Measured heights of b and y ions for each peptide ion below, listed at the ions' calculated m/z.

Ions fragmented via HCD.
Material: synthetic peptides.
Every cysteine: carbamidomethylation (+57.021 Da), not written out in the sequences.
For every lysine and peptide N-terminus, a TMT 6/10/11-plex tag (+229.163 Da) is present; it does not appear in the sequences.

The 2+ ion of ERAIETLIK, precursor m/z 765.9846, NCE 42
```
359.213	190 b_1
376.276	1000 y_1
414.742	40 b_5²⁺
465.266	50 b_6²⁺
489.360	400 y_2
515.314	320 b_2
521.808	50 b_7²⁺
578.350	30 b_8²⁺
586.351	80 b_3
586.882	140 y_8²⁺
602.444	130 y_3
699.435	60 b_4
703.492	180 y_4
828.478	220 b_5
832.534	110 y_5
929.525	60 b_6
945.618	70 y_6
1016.655	110 y_7
1042.609	120 b_7
1155.693	130 b_8
1172.756	40 y_8
```

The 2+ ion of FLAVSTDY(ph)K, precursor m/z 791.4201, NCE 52
```
376.276	110 y_1
377.239	1000 b_1
490.323	510 b_2
561.360	300 b_3
619.305	70 y_2
660.428	40 b_4
734.332	10 y_3
747.460	10 b_5
```

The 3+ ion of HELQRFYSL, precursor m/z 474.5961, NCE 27
```
110.071	50 immonium H
132.102	300 y_1
184.118	40 b_1²⁺
219.134	300 y_2
248.639	120 b_2²⁺
305.182	80 b_3²⁺
367.229	130 b_1
369.211	30 b_4²⁺
447.261	150 b_5²⁺
496.272	180 b_2
520.796	240 b_6²⁺
602.327	820 b_7²⁺
609.356	40 b_3
645.843	1000 b_8²⁺
685.367	50 y_5
813.425	190 y_6
926.509	50 y_7
```

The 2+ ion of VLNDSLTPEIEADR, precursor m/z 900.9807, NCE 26
```
175.119	850 y_1
290.146	30 y_2
329.239	720 b_1
361.183	340 y_3
442.323	370 b_2
490.226	80 y_4
556.366	150 b_3
603.310	320 y_5
671.393	1000 b_4
732.352	20 y_6
758.425	150 b_5
829.405	380 y_7
871.509	290 b_6
930.453	180 y_8
972.556	630 b_7
1043.537	80 y_9
1130.569	740 y_10
1198.652	220 b_9
1245.596	120 y_11
1311.736	80 b_10
1359.639	240 y_12
1440.778	120 b_11
1472.723	380 y_13
1511.815	30 b_12
1626.842	250 b_13
```

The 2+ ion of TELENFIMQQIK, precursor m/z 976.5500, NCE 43
```
331.218	420 b_1
376.276	820 y_1
460.260	1000 b_2
489.360	330 y_2
573.345	450 b_3
617.418	210 y_3
702.387	550 b_4
745.477	80 y_4
816.430	990 b_5
876.517	190 y_5
963.498	600 b_6
1076.583	260 b_7
1207.623	110 b_8
```

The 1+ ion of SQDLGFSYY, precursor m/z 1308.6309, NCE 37
```
317.202	130 b_1
445.261	110 b_2
560.288	1000 b_3
673.372	170 b_4
730.393	320 b_5
877.462	110 b_6
964.494	70 b_7
1127.557	10 b_8
```

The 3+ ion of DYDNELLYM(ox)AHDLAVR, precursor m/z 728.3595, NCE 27
```
175.119	273 y_1
274.187	61 y_2
345.224	61 y_3
355.701	182 y_6²⁺
391.219	121 y_7²⁺
458.309	242 y_4
464.737	151 y_8²⁺
508.260	61 b_2
546.269	515 y_9²⁺
573.336	303 y_5
602.811	242 y_10²⁺
623.287	182 b_3
659.353	121 y_11²⁺
710.394	515 y_6
723.874	30 y_12²⁺
737.330	212 b_4
780.896	61 y_13²⁺
781.432	545 y_7
805.872	61 b_11²⁺
863.385	182 b_12²⁺
866.373	1000 b_5
919.927	151 b_13²⁺
928.467	364 y_8
955.446	151 b_14²⁺
979.457	788 b_6
1004.980	121 b_15²⁺
1091.530	455 y_9
1092.541	818 b_7
1204.614	151 y_10
1255.604	121 b_8
1317.698	30 y_11
1473.677	61 b_10
```

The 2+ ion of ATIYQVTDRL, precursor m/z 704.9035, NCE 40
```
288.203	1000 y_2
301.207	480 b_1
402.255	590 b_2
504.278	90 y_4
515.339	860 b_3
603.346	70 y_5
639.356	60 b_9²⁺
678.402	560 b_4
731.405	70 y_6
806.461	610 b_5
894.468	180 y_7
905.529	120 b_6
1007.552	100 y_8
1108.600	120 y_9
1121.604	150 b_8
```

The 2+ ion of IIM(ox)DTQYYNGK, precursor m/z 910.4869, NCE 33
```
343.254	1000 b_1
376.276	230 y_1
433.297	390 y_2
456.338	510 b_2
547.340	310 y_3
603.374	70 b_3
710.403	390 y_4
718.401	220 b_4
819.448	70 b_5
873.467	290 y_5
947.507	120 b_6
1001.525	190 y_6
1102.573	370 y_7
1110.570	70 b_7
1217.600	160 y_8
1364.635	40 y_9
1387.677	50 b_9
1477.719	50 y_10
```

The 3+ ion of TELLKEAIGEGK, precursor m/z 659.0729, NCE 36
```
331.218	150 b_1
376.276	250 y_1
433.297	220 y_2
460.260	150 b_2
522.347	140 b_5²⁺
562.340	70 y_3
573.345	160 b_3
586.868	390 b_6²⁺
619.361	510 y_4
622.387	490 b_7²⁺
645.395	130 y_8²⁺
678.929	270 b_8²⁺
686.429	1000 b_4
701.937	120 y_9²⁺
707.440	80 b_9²⁺
732.445	230 y_5
758.479	170 y_10²⁺
771.961	160 b_10²⁺
803.482	210 y_6
823.000	180 y_11²⁺
932.525	150 y_7
1043.687	10 b_5
1172.729	40 b_6
1243.766	30 b_7
1289.783	20 y_8
1356.850	20 b_8
1542.914	10 b_10
1644.994	30 y_11
```

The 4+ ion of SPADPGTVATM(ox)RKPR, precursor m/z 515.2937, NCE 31
```
175.119	20 y_1
272.172	20 y_2
317.202	70 b_1
401.911	20 y_8³⁺
435.594	20 y_9³⁺
485.292	100 b_3
486.952	1000 y_11³⁺
517.311	10 y_6²⁺
525.294	30 y_12³⁺
552.829	60 y_7²⁺
581.324	30 y_14³⁺
596.334	10 b_13³⁺
600.319	750 b_4
602.363	60 y_8²⁺
628.685	10 b_14³⁺
652.887	70 y_9²⁺
681.398	90 y_10²⁺
729.924	110 y_11²⁺
754.393	30 b_6
787.438	10 y_12²⁺
855.441	20 b_7
```

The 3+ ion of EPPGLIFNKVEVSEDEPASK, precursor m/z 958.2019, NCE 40
```
359.213	1000 b_1
376.276	440 y_1
456.266	220 b_2
463.308	330 y_2
534.345	90 y_3
610.340	70 b_4
631.398	810 y_4
723.424	180 b_5
727.942	50 b_9²⁺
760.440	280 y_5
777.476	50 b_10²⁺
836.508	70 b_6
841.998	80 b_11²⁺
875.467	120 y_6
888.493	40 y_12²⁺
983.576	50 b_7
1004.510	60 y_7
1019.049	60 y_14²⁺
1091.542	160 y_8
1097.619	80 b_8
1190.610	70 y_9
1209.170	60 y_18²⁺
1257.696	60 y_19²⁺
1319.653	80 y_10
1418.721	50 y_11
```

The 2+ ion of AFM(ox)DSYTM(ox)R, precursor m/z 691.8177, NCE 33
```
175.119	1000 y_1
301.207	1000 b_1
448.276	400 b_2
673.297	600 y_5
710.338	600 b_4
```